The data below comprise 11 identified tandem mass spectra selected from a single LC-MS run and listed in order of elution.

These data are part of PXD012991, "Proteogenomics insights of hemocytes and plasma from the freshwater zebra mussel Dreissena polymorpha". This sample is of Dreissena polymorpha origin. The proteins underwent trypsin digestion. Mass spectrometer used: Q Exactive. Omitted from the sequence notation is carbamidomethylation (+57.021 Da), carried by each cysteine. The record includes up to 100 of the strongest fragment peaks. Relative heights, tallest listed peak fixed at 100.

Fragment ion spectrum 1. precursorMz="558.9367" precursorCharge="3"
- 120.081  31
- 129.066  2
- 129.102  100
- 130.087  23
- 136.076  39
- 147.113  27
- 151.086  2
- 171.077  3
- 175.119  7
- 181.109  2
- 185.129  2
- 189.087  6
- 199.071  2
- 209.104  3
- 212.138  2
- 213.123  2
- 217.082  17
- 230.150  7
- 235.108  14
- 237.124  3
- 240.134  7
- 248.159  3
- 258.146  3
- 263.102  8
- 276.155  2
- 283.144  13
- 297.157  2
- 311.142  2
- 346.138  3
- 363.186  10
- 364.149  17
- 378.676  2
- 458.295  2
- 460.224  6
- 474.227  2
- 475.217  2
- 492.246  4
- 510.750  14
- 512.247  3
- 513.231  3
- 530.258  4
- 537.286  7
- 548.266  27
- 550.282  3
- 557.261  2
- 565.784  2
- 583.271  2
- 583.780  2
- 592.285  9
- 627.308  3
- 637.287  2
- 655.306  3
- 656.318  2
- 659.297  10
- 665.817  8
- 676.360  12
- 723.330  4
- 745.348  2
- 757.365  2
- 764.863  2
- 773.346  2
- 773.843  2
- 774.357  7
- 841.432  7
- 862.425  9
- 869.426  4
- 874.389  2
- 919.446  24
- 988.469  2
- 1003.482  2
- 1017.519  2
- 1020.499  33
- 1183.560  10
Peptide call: KTDFYTGGEKGQSEK (0.99)
Fragment assignments:
* 120.081 = imm(F)
* 129.102 = y1-18
* 130.087 = y1-17
* 136.076 = imm(Y)
* 147.113 = y1
* 189.087 = TD-28 internal
* 199.071 = TD-18 internal
* 212.138 = b2-18
* 213.123 = b2-17
* 217.082 = TD internal
* 230.150 = b2
* 235.108 = DF-28 internal
* 237.124 = y4-18^2
* 258.146 = y2-18
* 263.102 = DF internal
* 276.155 = y2
* 346.138 = TDF-18 internal
* 363.186 = y3
* 364.149 = TDF internal
* 378.676 = b6^2
* 460.224 = y9^2
* 475.217 = b4-17
* 492.246 = b4
* 510.750 = y10^2
* 530.258 = y5-18
* 548.266 = y5
* 583.271 = y11-18^2
* 583.780 = b11-18^2
* 592.285 = y11^2
* 627.308 = a5
* 655.306 = b5
* 665.817 = y12^2
* 676.360 = y6
* 723.330 = y13^2
* 862.425 = y8
* 919.446 = y9
* 1020.499 = y10
* 1183.560 = y11

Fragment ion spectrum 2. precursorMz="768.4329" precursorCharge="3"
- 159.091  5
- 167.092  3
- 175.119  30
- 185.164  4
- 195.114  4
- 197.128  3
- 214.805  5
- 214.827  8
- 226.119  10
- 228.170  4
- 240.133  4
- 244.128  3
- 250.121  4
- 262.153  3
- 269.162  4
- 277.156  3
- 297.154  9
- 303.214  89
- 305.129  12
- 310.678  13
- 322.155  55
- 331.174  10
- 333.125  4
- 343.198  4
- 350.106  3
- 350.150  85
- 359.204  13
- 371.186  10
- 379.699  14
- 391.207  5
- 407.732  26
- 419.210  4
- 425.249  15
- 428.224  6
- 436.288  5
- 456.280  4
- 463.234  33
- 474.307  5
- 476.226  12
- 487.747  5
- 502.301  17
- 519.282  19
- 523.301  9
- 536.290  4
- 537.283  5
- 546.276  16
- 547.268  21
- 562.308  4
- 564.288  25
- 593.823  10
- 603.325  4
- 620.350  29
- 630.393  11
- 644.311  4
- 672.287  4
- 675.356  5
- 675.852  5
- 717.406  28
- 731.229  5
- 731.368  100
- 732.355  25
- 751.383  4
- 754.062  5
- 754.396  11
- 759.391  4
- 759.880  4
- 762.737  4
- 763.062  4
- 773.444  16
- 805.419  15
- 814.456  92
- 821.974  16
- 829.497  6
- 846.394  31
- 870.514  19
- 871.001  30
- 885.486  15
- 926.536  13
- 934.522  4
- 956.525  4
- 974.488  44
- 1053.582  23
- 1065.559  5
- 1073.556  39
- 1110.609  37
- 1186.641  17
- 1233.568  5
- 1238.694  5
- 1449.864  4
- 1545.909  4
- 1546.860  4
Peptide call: QLGHGAPPPPIKGPAAPPPPPPGR (0.99)
Fragment assignments:
* 175.119 = y1
* 226.119 = GAP internal
* 240.133 = PAA internal
* 262.153 = y5^2
* 297.154 = GPAA internal
* 310.678 = y6^2
* 331.174 = b7^2
* 359.204 = y7^2
* 371.186 = b8-17^2
* 379.699 = b8^2
* 407.732 = y8^2
* 419.210 = b4-17
* 428.224 = b9^2
* 436.288 = PPIK internal
* 476.226 = b5-17
* 502.301 = PPPPI internal
* 523.301 = y5
* 536.290 = a6
* 546.276 = b6-18
* 547.268 = b6-17
* 564.288 = b6
* 603.325 = y6-17
* 620.350 = y6
* 630.393 = PPPPIK internal
* 644.311 = b7-17
* 717.406 = y7
* 773.444 = y16^2
* 814.456 = y8
* 821.974 = y17^2
* 870.514 = y18^2
* 885.486 = y9
* 934.522 = y20^2
* 956.525 = y10
* 1053.582 = y11
* 1110.609 = y12
* 1238.694 = y13
* 1545.909 = y16
Further peaks fit a co-eluting peptide: WYIVKDPDTDKR (2+, m/z 768.40): y2 303.214, b2 350.150, b3 463.234, y6 731.368, b6 805.419, y7 846.394, y8 974.488, y9 1073.556, y10 1186.641, b10 1233.568

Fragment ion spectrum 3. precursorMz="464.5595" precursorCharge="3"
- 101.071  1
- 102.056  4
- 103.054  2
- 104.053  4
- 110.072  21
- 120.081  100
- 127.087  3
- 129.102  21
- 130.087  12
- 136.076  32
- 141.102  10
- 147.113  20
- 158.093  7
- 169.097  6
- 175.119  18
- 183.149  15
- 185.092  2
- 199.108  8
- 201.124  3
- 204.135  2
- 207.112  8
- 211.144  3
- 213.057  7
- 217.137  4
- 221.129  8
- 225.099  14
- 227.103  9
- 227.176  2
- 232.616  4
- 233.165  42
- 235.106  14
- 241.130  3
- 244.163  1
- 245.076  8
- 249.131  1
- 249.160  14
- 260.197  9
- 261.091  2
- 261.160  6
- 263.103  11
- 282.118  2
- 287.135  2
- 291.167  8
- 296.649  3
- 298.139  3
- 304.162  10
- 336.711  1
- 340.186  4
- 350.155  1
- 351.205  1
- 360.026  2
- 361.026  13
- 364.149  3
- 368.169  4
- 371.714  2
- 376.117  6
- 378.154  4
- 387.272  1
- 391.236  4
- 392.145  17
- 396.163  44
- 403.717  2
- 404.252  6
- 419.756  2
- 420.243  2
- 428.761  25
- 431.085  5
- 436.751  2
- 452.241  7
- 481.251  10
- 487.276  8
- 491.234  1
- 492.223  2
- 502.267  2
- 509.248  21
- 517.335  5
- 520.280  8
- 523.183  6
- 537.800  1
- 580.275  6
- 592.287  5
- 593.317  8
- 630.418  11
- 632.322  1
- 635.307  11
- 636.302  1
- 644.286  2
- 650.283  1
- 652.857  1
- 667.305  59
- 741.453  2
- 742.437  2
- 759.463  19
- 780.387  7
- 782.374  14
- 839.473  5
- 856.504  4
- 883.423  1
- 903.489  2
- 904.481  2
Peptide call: HSGNITFDEMIK (0.99)
Fragment assignments:
* 102.056 = imm(E)
* 104.053 = imm(M)
* 110.072 = imm(H)
* 120.081 = imm(F)
* 129.102 = y1-18
* 130.087 = y1-17
* 147.113 = y1
* 225.099 = b2
* 260.197 = y2
* 282.118 = b3
* 296.649 = b6-18^2
* 364.149 = TFD internal
* 368.169 = a4
* 376.117 = DEM internal
* 378.154 = b4-18
* 391.236 = y3
* 392.145 = FDE internal
* 396.163 = b4
* 481.251 = a5
* 491.234 = b5-18
* 492.223 = b5-17
* 502.267 = y4-18
* 509.248 = b5
* 520.280 = y4
* 523.183 = FDEM internal
* 592.287 = b6-18
* 635.307 = y5
* 782.374 = y6
* 883.423 = y7

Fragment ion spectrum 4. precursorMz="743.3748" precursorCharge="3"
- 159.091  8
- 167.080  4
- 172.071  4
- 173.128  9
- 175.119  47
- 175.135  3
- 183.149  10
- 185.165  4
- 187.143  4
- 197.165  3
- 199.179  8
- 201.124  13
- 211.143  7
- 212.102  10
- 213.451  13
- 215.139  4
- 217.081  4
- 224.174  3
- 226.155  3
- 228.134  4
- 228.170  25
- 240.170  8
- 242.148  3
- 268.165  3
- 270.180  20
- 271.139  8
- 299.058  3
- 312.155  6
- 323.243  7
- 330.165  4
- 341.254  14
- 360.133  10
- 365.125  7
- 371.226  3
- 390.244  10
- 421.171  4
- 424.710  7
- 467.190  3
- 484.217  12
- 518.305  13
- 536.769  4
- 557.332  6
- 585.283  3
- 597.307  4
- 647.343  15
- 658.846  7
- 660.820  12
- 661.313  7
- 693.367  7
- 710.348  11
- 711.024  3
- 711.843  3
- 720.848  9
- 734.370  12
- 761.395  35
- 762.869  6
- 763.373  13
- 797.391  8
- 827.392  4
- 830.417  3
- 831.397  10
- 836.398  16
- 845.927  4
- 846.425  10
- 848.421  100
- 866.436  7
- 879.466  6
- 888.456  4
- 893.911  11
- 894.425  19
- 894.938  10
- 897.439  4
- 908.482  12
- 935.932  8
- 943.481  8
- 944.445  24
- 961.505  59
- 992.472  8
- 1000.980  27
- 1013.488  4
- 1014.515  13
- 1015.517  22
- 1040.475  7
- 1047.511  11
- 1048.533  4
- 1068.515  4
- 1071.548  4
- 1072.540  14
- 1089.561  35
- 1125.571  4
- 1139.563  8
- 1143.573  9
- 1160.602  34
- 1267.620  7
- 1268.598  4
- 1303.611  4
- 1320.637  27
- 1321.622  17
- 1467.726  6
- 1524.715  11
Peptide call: VKLTDFGFCAQLSNEQSKR (0.99)
Fragment assignments:
* 173.128 = LS-28 internal
* 175.119 = y1
* 187.143 = LT-28 internal
* 201.124 = LS internal
* 211.143 = b2-17
* 215.139 = LT internal
* 217.081 = TD internal
* 228.170 = b2
* 242.148 = QL internal
* 312.155 = LTD-18 internal
* 323.243 = b3-18
* 330.165 = LTD internal
* 341.254 = b3
* 360.133 = CAQ internal
* 365.125 = GFC internal
* 390.244 = y3
* 421.171 = TDFG internal
* 424.710 = y7^2
* 467.190 = DFGF internal
* 518.305 = y4
* 536.769 = y9-17^2
* 557.332 = b5
* 647.343 = y5
* 660.820 = y11^2
* 710.348 = y18^3
* 734.370 = b13^2
* 761.395 = y6
* 762.869 = y13^2
* 827.392 = y14-18^2
* 830.417 = y7-18
* 831.397 = y7-17
* 836.398 = y14^2
* 848.421 = y7
* 893.911 = y15^2
* 908.482 = b8
* 935.932 = y16-17^2
* 943.481 = y8-18
* 944.445 = y16^2
* 961.505 = y8
* 992.472 = y17-17^2
* 1000.980 = y17^2
* 1068.515 = b9
* 1071.548 = y9-18
* 1072.540 = y9-17
* 1089.561 = y9
* 1139.563 = b10
* 1143.573 = y10-17
* 1160.602 = y10
* 1267.620 = b11
* 1303.611 = y11-17
* 1320.637 = y11
* 1467.726 = b13
* 1524.715 = y13

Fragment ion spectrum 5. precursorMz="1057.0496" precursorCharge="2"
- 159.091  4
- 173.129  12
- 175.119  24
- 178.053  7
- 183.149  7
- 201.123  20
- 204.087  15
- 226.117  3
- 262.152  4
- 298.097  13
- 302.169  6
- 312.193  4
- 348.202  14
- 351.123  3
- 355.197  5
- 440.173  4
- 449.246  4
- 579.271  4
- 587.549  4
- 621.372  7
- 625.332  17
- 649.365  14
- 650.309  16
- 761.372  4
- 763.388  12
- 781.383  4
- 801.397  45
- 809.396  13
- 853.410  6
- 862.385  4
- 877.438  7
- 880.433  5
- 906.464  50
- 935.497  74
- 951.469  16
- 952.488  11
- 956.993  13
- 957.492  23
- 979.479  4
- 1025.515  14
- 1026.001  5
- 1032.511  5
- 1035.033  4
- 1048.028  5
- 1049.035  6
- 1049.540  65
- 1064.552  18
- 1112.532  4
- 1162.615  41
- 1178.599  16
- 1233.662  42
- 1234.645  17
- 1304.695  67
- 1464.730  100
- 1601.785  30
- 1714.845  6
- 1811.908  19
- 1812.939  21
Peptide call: SITPLHCAAINPNVSYLSR (0.99)
Fragment assignments:
* 173.129 = a2
* 175.119 = y1
* 201.123 = b2
* 262.152 = y2
* 298.097 = HC internal
* 302.169 = b3
* 312.193 = ITP internal
* 348.202 = PLH internal
* 440.173 = HCAA internal
* 579.271 = PLHCA internal
* 621.372 = a6
* 625.332 = y5
* 649.365 = b6
* 650.309 = PLHCAA internal
* 801.397 = y14^2
* 809.396 = b7
* 880.433 = b8
* 906.464 = y16^2
* 935.497 = y8
* 951.469 = b9
* 956.993 = y17^2
* 957.492 = y17^2 M+1
* 1032.511 = y9-17
* 1048.028 = p-18^2
* 1049.540 = y9
* 1064.552 = b10
* 1162.615 = y10
* 1178.599 = b11
* 1233.662 = y11
* 1304.695 = y12
* 1464.730 = y13
* 1601.785 = y14
* 1714.845 = y15
* 1811.908 = y16

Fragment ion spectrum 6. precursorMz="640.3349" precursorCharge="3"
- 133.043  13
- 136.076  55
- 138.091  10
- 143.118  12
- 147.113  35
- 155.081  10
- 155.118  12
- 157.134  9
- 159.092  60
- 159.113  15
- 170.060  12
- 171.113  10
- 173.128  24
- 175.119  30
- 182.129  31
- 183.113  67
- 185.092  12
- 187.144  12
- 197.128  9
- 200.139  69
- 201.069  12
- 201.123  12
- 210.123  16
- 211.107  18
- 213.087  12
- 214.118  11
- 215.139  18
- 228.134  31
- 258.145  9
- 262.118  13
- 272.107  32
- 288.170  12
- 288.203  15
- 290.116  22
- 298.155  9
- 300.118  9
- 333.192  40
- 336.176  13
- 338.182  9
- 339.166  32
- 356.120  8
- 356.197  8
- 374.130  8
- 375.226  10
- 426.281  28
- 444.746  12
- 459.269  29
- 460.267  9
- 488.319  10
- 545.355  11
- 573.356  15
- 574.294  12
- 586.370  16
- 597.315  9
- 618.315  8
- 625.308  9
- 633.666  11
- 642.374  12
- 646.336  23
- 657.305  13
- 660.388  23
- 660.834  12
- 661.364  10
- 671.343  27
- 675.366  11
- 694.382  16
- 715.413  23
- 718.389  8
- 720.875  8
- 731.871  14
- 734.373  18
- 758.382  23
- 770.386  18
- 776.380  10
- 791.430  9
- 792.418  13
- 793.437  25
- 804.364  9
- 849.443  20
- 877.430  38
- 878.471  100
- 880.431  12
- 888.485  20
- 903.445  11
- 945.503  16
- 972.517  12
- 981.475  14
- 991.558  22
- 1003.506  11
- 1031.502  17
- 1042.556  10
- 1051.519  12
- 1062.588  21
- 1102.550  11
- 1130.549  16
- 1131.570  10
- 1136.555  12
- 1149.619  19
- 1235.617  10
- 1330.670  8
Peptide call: RIGVFSCGPGPMTLAVEK (0.90)
Fragment assignments:
* 133.043 = imm(C(cam))
* 147.113 = y1
* 258.145 = y2-18
* 375.226 = y3
* 426.281 = b4
* 444.746 = y8^2
* 545.355 = a5
* 573.356 = b5
* 642.374 = b6-18
* 660.388 = b6
* 791.430 = y7
* 849.443 = a8
* 877.430 = b8
* 888.485 = y8
* 945.503 = y9
* 1003.506 = a10
* 1031.502 = b10
* 1042.556 = y10

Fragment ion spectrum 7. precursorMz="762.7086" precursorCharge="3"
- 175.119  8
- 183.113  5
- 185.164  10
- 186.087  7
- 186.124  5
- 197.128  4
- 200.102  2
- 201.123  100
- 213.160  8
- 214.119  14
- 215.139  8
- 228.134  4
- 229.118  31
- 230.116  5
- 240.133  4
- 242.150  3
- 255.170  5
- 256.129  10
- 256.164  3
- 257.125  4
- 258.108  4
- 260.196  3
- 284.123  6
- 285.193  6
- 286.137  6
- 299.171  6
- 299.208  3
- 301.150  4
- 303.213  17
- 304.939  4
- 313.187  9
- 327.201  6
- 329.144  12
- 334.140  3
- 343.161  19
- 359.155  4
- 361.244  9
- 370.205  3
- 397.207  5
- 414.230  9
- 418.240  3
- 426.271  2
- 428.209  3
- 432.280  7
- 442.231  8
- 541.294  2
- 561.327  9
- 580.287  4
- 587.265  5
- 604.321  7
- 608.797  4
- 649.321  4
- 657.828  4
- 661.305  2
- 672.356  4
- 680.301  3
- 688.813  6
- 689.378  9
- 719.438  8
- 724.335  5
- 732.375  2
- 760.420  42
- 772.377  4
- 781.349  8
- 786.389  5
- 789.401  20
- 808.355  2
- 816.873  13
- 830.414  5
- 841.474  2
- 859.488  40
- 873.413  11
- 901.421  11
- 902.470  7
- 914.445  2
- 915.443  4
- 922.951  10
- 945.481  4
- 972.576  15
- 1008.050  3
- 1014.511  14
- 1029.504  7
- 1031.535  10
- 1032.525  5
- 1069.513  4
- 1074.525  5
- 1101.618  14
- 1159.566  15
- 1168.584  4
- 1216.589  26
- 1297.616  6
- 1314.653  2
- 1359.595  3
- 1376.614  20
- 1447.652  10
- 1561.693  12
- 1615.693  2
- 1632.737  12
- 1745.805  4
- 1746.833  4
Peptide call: DIGGVVLANACGPCIGQWDRK (0.99)
Fragment assignments:
* 185.164 = VL-28 internal
* 186.087 = AN internal
* 201.123 = a2
* 213.160 = VL internal
* 214.119 = GGV internal
* 228.134 = IGG internal
* 229.118 = b2
* 256.164 = GVV internal
* 257.125 = ANA internal
* 286.137 = b3
* 299.171 = LAN internal
* 303.213 = y2
* 313.187 = GGVV internal
* 327.201 = IGGV internal
* 343.161 = b4
* 370.205 = LANA internal
* 418.240 = y3
* 442.231 = b5
* 541.294 = b6
* 580.287 = y9^2
* 604.321 = y4
* 608.797 = y10^2
* 680.301 = y11-17^2
* 688.813 = y11^2
* 724.335 = y12^2
* 732.375 = y5
* 772.377 = y6-17
* 781.349 = y13^2
* 789.401 = y6
* 808.355 = y14-17^2
* 816.873 = y14^2
* 873.413 = y15^2
* 902.470 = y7
* 914.445 = y16-17^2
* 922.951 = y16^2
* 1029.504 = y19^2
* 1159.566 = y9
* 1216.589 = y10
* 1359.595 = y11-17
* 1376.614 = y11
* 1447.652 = y12
* 1561.693 = y13
* 1615.693 = y14-17
* 1632.737 = y14
* 1745.805 = y15

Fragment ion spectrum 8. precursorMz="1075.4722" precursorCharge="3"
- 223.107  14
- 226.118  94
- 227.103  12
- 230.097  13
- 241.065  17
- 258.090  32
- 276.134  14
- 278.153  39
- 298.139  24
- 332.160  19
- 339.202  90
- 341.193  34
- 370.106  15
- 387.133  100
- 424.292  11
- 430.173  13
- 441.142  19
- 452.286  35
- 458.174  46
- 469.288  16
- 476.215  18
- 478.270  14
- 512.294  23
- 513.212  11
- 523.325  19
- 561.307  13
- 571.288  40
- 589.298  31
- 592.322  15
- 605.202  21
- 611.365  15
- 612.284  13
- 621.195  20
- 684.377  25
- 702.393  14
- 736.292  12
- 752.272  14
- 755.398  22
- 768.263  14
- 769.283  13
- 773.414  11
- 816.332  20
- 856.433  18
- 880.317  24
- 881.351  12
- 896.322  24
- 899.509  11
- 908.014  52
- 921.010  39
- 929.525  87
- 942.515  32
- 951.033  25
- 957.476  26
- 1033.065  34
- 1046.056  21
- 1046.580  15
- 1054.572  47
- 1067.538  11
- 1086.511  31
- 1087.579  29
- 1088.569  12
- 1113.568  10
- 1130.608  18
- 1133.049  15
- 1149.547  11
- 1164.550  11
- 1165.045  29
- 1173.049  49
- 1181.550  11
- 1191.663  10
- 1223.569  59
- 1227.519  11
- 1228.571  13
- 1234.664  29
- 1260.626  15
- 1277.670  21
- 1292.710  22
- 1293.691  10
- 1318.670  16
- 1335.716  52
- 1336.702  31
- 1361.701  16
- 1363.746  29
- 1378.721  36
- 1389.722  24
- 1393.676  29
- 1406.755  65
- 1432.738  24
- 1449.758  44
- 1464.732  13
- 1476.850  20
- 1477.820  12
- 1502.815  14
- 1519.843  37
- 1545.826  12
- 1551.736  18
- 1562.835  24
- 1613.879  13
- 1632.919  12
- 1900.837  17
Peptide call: CPESM[Oxidation]FQPSFLGM[Oxidation]ESAGIHETTYNSIMK (0.99)
Fragment assignments:
* 230.097 = a2
* 258.090 = b2
* 278.153 = y2
* 332.160 = PSF internal
* 387.133 = b3
* 478.270 = y4
* 592.322 = y5
* 612.284 = y10^2
* 621.195 = b5
* 736.292 = PESM[Oxidation]FQ internal
* 768.263 = b6
* 856.433 = y7
* 896.322 = b7
* 957.476 = y8
* 1086.511 = y9
* 1133.049 = y21-64^2
* 1165.045 = y21^2
* 1223.569 = y10
* 1318.670 = y11-18
* 1393.676 = y12
* 1464.732 = y13
* 1551.736 = y14

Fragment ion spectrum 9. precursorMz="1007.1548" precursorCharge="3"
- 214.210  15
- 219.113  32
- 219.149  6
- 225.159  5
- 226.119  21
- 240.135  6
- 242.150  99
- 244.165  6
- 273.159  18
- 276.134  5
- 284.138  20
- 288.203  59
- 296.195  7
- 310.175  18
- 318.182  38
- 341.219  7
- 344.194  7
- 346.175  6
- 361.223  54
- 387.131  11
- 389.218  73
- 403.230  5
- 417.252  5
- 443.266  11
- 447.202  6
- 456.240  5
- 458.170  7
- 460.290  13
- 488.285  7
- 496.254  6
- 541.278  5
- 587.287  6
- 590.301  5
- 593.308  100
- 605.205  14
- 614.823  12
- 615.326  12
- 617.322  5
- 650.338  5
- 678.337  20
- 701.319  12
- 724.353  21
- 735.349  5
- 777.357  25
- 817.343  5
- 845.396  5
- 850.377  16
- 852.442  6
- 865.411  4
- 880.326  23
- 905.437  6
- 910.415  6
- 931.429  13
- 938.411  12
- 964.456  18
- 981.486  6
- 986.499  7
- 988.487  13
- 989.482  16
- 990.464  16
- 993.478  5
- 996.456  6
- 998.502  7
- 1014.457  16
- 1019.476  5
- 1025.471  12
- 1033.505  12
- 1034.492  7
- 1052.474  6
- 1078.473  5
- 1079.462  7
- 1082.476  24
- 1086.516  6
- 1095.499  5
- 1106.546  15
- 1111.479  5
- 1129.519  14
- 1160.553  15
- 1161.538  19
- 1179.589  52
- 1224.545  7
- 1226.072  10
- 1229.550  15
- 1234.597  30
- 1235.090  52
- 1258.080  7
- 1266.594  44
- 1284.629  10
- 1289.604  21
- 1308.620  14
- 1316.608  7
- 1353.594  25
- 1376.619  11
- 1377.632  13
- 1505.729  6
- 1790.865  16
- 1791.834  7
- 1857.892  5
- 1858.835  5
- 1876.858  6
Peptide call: AVAFVPISGWHGDNM[Oxidation]IEPTEKMPWYK (0.99)
Fragment assignments:
* 242.150 = b3
* 310.175 = y2
* 318.182 = VAF internal
* 344.194 = FVP internal
* 361.223 = a4
* 389.218 = b4
* 417.252 = VAFV internal
* 447.202 = PWY internal
* 460.290 = a5
* 488.285 = b5
* 496.254 = y3
* 541.278 = PISGW internal
* 587.287 = PTEKM internal
* 590.301 = y9^2
* 593.308 = y4
* 678.337 = PISGWH internal
* 724.353 = y5
* 852.442 = y6
* 964.456 = y7-17
* 981.486 = y7
* 996.456 = y16^2
* 1179.589 = y9
* 1258.080 = y21-17^2
* 1266.594 = y21^2
* 1308.620 = y10

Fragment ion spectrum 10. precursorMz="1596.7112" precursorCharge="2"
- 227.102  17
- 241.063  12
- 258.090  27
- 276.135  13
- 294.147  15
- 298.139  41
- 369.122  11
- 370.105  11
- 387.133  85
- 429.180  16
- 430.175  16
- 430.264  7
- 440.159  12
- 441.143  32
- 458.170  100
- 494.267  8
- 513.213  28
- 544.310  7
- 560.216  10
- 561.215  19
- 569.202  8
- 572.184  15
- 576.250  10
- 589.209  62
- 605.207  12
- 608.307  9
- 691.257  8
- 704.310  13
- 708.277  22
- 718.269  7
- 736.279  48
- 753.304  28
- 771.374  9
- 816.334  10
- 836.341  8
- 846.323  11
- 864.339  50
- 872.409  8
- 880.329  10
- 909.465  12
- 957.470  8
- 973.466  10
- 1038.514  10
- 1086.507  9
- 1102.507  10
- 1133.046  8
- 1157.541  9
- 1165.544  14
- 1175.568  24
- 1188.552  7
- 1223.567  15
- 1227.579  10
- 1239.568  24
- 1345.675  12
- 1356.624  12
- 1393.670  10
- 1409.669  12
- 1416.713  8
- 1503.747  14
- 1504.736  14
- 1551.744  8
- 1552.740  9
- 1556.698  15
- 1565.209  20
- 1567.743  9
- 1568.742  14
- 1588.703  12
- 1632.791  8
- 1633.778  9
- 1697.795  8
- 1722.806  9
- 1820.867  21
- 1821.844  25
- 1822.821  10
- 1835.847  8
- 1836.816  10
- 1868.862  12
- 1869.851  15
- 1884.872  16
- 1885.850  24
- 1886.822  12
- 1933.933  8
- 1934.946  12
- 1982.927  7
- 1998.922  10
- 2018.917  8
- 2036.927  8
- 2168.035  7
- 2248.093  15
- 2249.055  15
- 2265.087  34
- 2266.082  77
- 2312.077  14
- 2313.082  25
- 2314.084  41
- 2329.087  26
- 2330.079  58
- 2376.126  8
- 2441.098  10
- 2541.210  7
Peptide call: CPEAMFQPSFLGMESAGIHETTYNSIM[Oxidation]K (0.99)
Fragment assignments:
* 258.090 = b2
* 294.147 = y2
* 298.139 = PEA internal
* 369.122 = b3-18
* 387.133 = b3
* 429.180 = PEAM internal
* 430.175 = a4
* 430.264 = y4-64
* 440.159 = b4-18
* 458.170 = b4
* 494.267 = y4
* 544.310 = y5-64
* 561.215 = a5
* 576.250 = PEAMF internal
* 589.209 = b5
* 608.307 = y5
* 704.310 = PEAMFQ internal
* 718.269 = b6-18
* 736.279 = b6
* 771.374 = y6
* 836.341 = a7
* 846.323 = b7-18
* 864.339 = b7
* 909.465 = y8-64
* 973.466 = y8
* 1038.514 = y9-64
* 1102.507 = y9
* 1175.568 = y10-64
* 1239.568 = y10
* 1345.675 = y12-64
* 1409.669 = y12
* 1416.713 = y13-64
* 1503.747 = y14-64
* 1567.743 = y14
* 1568.742 = y14 M+1
* 1632.791 = y15-64
* 1933.933 = y18-64
* 1934.946 = y18-64 M+1
* 2168.035 = y20-64
* 2265.087 = y21-64
* 2266.082 = y21-64 M+1
* 2329.087 = y21
* 2330.079 = y21 M+1

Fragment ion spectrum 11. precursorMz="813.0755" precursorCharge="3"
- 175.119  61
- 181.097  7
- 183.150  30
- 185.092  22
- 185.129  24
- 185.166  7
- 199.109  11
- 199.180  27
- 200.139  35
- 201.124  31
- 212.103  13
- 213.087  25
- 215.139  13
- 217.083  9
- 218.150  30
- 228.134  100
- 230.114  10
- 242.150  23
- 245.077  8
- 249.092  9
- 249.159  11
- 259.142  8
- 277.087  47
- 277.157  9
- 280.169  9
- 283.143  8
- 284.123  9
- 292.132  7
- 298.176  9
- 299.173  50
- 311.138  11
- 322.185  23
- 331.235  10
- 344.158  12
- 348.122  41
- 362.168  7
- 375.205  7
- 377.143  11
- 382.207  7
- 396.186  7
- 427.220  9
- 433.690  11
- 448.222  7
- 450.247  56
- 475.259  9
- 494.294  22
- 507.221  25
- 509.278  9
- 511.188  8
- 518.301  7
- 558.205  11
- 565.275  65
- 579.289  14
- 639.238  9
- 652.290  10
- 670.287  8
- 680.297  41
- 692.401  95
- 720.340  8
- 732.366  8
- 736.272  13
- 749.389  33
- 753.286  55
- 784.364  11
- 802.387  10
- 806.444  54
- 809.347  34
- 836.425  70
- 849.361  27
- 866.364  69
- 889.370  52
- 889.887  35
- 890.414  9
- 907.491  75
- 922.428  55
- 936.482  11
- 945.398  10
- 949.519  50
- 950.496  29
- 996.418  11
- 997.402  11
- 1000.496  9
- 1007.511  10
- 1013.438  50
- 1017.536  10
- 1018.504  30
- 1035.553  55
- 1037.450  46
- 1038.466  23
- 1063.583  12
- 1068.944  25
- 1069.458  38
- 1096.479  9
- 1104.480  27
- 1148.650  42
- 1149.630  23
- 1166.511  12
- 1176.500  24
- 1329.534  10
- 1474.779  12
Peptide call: M[Oxidation]EAYQNLFYLLQTNPTYLAK (0.99)
Fragment assignments:
* 200.139 = y2-18
* 201.124 = y2-17
* 213.087 = b2-64
* 218.150 = y2
* 249.092 = a2
* 277.087 = b2
* 284.123 = b3-64
* 298.176 = y5^2
* 331.235 = y3
* 344.158 = QTN internal
* 348.122 = b3
* 375.205 = NLF internal
* 475.259 = PTYL internal
* 494.294 = y4
* 509.278 = y9-18^2
* 511.188 = b4
* 518.301 = YLLQ internal
* 639.238 = b5
* 692.401 = y6
* 736.272 = b6-17
* 753.286 = b6
* 806.444 = y7
* 849.361 = b7-17
* 866.364 = b7
* 907.491 = y8
* 996.418 = b8-17
* 1013.438 = b8
* 1017.536 = y9-18
* 1018.504 = y9-17
* 1035.553 = y9
* 1148.650 = y10
* 1176.500 = b9